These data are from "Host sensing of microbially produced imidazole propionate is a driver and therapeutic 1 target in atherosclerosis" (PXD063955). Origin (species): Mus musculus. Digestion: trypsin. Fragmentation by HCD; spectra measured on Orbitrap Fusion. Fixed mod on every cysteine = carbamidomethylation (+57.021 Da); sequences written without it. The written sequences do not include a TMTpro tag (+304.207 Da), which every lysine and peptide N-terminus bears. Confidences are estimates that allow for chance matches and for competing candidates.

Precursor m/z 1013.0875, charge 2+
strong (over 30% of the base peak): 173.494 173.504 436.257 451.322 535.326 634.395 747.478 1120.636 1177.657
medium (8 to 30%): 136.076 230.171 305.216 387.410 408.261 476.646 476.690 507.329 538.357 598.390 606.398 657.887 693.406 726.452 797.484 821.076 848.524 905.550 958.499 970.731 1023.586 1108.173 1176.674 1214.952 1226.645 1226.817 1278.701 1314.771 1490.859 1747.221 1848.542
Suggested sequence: MVVITGPPEAQFK
Confidence in the match: 0.99
Modified residues: only the fixed ones
Molecular formula: C81[13C]14H155N17[15N]4O24S
Precursor error: -1.0 ppm
Matched intensity: 64%
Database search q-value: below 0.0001
Protein's organism: Mus musculus
Measured neutral mass: 2024.160 Da
Fragment annotation: 634.395 b3; 535.326 b2; 1120.636 y7; 436.257 b1; 451.322 y1; 1177.657 y8; 747.478 b4; 848.524 b5; 1278.701 y9; 598.390 y2; 905.550 b6; 305.216 intact tag; 726.452 y3; 797.484 y4; 1023.586 y6; 1490.859 y11; 606.398 a3; 507.329 a2; 408.261 a1